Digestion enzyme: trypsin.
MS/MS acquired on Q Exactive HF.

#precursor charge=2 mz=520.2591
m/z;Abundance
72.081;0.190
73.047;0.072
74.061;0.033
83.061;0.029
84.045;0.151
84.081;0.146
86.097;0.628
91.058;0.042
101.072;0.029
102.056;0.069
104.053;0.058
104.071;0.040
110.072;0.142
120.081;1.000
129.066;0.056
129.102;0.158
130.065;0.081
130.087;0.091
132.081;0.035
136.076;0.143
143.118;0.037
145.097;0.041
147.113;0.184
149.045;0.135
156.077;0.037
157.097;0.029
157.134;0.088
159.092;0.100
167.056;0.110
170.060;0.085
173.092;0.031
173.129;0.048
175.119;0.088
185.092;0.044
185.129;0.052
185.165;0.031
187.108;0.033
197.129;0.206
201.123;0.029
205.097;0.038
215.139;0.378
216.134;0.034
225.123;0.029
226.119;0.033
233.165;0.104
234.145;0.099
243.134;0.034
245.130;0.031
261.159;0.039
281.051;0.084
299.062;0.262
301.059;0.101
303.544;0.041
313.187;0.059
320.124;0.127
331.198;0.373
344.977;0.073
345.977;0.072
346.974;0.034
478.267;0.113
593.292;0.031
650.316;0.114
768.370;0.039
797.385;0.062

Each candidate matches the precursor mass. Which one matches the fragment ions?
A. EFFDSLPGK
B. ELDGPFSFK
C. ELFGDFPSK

Answer: C
b and y ions matched to peaks: 1 for A, 3 for B and 8 for C.

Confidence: 99%
Fragment assignments:
ion	m/z
y1+	147.113
y2+	234.145
y3+	331.198
y4+	478.267
y5+	593.292
y6+	650.316
y7+	797.385
b2+	243.134
y1-H2O+	129.102
y1-NH3+	130.087
y2-H2O+	216.134
y3-H2O+	313.187
b2-H2O+	225.123
a1+	102.056
a2+	215.139
internal PS-CO	157.097
internal PS	185.092
internal FG	205.097
internal LF-CO	233.165
internal FP	245.130
internal LF	261.159
internal FGD	320.124
E-H2O immonium	84.045
K-NH3 immonium	84.081
L/I immonium	86.097
F immonium	120.081